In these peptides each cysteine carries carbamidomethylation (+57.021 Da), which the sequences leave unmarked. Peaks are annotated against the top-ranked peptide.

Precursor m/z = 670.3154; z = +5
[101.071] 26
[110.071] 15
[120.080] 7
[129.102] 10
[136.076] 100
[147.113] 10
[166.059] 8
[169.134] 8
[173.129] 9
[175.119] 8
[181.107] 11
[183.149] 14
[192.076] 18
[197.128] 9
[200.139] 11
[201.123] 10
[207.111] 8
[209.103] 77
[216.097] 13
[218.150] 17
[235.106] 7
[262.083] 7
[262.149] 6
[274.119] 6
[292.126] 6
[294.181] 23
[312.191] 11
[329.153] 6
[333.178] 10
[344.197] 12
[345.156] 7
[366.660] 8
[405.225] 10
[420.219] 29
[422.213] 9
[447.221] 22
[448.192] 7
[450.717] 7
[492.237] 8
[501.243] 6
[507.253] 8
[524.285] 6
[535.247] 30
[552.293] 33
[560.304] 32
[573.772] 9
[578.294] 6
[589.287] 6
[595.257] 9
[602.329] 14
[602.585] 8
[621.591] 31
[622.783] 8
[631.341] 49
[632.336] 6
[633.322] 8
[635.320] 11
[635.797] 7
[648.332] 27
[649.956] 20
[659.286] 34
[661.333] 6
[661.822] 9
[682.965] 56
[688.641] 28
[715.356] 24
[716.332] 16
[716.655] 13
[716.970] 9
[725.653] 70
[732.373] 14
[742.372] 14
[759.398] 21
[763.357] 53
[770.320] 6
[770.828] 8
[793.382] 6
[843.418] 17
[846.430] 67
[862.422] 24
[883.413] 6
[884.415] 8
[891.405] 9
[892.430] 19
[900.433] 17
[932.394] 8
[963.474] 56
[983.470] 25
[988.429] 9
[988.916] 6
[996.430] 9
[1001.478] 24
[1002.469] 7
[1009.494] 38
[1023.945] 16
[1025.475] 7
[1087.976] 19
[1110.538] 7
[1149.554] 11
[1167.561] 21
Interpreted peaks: 175.119 = y1 | 420.219 = y4 | 535.247 = y5 | 648.332 = y6 | 763.357 = y7 | 862.422 = y8 | 963.474 = y9 | 329.153 = b3 | 595.257 = b5 | 366.660 = b6^2 | 448.192 = b7^2 | 770.320 = b12^2 | 602.585 = b14^3 | 621.591 = b15^3 | 988.429 = b16^2 | 659.286 = b16^3 | 1023.945 = b17^2 | 682.965 = b17^3 | 1087.976 = b18^2 | 725.653 = b18^3 | 294.181 = int. PLT-18 | 312.191 = int. PLT | 101.071 = immonium Q | 110.071 = immonium H | 136.076 = immonium Y | 770.828 = b12^2 iso1
Proposed sequence: RGDEHHYQCQVEHEGLAQPLTVDLDSSAR
Certainty: confident
Next best: none close
PTMs: only the fixed ones; Elemental formula: C139H215N45O50S; Theoretical neutral mass: 3346.5385 Da; Matched intensity: 40%; Cleavages seen: 17 of 28; From protein: IgG receptor FcRn large subunit p51 (Fcgrt, Q61559); Residues whose order the peaks leave open: R1-D3, E4-H5, Q8-E12, H13-E14, P19-L20, S26-A28

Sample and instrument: The sample is from Mus musculus. The sample: genotype: wild type; material: bladder; extract: integral membrane fraction (carbonate-extracted); time: adult. Proteolysis was carried out with trypsin.